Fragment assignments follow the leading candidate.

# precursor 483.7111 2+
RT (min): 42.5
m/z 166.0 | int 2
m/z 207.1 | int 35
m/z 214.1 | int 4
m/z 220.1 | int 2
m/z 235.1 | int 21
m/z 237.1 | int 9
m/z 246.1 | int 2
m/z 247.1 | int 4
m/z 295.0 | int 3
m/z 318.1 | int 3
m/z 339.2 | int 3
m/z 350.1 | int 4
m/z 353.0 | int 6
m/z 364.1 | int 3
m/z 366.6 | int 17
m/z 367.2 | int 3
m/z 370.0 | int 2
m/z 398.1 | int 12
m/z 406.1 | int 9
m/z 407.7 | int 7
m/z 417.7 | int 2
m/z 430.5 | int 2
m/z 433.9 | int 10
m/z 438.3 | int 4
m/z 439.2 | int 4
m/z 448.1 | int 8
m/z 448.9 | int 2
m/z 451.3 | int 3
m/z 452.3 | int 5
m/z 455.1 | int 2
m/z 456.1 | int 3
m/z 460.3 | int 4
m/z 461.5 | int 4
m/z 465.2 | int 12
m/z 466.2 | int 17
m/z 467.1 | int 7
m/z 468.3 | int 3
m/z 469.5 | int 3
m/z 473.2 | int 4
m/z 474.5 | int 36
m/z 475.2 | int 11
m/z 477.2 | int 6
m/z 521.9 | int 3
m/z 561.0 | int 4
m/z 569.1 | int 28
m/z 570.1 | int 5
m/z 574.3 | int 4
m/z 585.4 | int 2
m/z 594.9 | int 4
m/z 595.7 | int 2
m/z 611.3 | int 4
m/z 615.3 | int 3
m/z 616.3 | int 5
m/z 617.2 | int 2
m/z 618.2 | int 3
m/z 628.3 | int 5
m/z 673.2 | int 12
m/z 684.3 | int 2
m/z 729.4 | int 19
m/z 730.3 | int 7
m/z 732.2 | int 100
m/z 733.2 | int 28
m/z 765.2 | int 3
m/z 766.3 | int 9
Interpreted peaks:
207.1,a2
235.1,b2
246.1,y2
366.6,y5^2
398.1,b3
406.1,y3
474.5,p-18^2
569.1,y4
570.1,y4 iso1
732.2,y5
733.2,y5 iso1
Possible identities:
1. SFYYC[+57.0215]AR (prob. 0.90)
Formula: C44H59N11O12S
Calculated mass: 965.4065 Da
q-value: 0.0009
From protein: tRNA hydroxylation protein P (trhP, P76403)
Residues: 294-300
Protein's organism: Escherichia coli
Neutral mass: 965.408 Da
Stretches of unproven order: S1-F2, A6-R7

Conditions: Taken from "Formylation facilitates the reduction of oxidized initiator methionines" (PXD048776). The sample was taken from Escherichia coli. Sample conditions: method: C18 nanoLC, Orbitrap Fusion Lumos, positive mode, DDA CID. Digestion of the proteins employed trypsin. Fragmentation method: CID. Fragment m/z values are accurate only to about 0.5.